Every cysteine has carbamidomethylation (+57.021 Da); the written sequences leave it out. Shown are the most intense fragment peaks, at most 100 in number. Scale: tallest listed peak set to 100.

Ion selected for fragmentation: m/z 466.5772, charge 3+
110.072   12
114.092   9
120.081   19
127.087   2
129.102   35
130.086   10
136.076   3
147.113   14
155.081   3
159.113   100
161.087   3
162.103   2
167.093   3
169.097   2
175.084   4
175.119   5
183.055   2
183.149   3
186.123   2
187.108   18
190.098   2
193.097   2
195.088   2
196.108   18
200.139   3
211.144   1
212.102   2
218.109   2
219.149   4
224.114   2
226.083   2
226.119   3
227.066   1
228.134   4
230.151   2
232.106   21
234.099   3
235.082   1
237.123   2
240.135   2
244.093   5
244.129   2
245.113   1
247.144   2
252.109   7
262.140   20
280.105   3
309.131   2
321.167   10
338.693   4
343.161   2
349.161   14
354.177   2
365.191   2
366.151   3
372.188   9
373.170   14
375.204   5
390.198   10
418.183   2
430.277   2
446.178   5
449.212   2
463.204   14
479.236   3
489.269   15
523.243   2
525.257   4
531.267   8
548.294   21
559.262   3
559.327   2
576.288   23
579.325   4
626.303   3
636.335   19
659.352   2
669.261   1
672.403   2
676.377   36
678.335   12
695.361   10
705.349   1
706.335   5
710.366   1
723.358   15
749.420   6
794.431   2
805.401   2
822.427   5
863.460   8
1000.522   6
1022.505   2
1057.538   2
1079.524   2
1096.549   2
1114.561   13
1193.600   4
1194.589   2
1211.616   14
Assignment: SVPGGHNLFVQDK (0.99)
Calculated mass: 1396.7099 Da
Error: -0.1 ppm
Explained intensity: 63%
Bond coverage: 11 of 12
Measured neutral mass: 1396.710 Da
Residues the ladder does not order: S1-V2
Labelled peaks:
a2 159.113
y1-18 129.102
PGGHNL internal 576.288
y2 262.140
y5 636.335
Imm-F 120.081
b2 187.108
y4 489.269
PGGHN internal 463.204
y3-17 373.170
PGGH internal 349.161
y11 1211.616
y1 147.113
y10 1114.561
Imm-H 110.072
y3 390.198
y1-17 130.086
y3-18 372.188
y7 863.460
HN internal 252.109
y6 749.420
y8 1000.522
NLF internal 375.204
QD internal 244.093
NL internal 228.134
y11-18 1193.600
FV-28 internal 219.149
b12(2+) 626.303
NL-28 internal 200.139
GGHN internal 366.151
GH-28 internal 167.093
PG internal 155.081
FV internal 247.144
y2-18 244.129
GH internal 195.088
y10-18 1096.549
HN-28 internal 224.114
VQD internal 343.161
HNL internal 365.191
y9 1057.538
y11-17 1194.589
PG-28 internal 127.087
PGG internal 212.102
b2-18 169.097
GHN internal 309.131
y2-17 245.113

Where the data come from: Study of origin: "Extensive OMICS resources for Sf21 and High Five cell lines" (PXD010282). Species listed for the study: Spodoptera frugiperda and Trichoplusia ni. Proteolytic enzyme: trypsin. The peak lists were processed by MaxQuant, which moves fragments of known charge to their 1+ m/z.